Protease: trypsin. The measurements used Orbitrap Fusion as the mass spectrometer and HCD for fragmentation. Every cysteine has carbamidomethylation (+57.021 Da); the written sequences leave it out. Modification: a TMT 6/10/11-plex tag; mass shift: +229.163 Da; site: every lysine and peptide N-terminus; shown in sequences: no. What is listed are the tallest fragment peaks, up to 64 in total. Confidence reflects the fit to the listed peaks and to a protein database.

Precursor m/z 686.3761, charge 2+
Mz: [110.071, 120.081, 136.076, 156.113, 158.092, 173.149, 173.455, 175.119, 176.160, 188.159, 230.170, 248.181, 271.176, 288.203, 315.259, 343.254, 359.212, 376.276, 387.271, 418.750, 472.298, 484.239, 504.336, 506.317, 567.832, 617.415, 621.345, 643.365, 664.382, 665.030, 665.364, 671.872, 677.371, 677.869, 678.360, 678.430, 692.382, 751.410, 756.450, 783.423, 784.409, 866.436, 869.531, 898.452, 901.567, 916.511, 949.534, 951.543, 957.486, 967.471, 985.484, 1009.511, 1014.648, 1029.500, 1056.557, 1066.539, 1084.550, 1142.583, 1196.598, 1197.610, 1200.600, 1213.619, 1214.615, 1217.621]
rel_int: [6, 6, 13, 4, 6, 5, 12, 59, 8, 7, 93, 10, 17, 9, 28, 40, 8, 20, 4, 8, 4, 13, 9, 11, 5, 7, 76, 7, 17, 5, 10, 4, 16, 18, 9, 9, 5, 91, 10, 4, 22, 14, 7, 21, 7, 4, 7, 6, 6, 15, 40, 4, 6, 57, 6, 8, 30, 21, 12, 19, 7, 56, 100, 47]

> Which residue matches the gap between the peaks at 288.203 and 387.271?
The interval measures 99.068 and matches valine (V), residue mass 99.068.

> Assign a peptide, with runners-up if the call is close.
IYDYNSVIR, confident, 99%

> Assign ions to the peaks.
230.170 [cleaved tag] | 751.410 [y6] | 621.345 [b3] | 175.119 [y1] | 1029.500 [y8] | 985.484 [b6] | 343.254 [b1] | 1084.550 [b7] | 315.259 [a1] | 784.409 [b4] | 898.452 [b5] | 677.869 [precursor-NH3^2] | 271.176 [y2-NH3] | 677.371 [precursor-H2O^2] | 967.471 [b6-H2O] | 866.436 [y7] | 136.076 [imm Y] | 506.317 [b2] | 288.203 [y2] | 1066.539 [b7-H2O] | 1056.557 [a7] | 158.092 [y1-NH3] | 957.486 [a6] | 387.271 [y3]

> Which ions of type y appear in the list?
y1, y2, y3, y6, y7 and y8.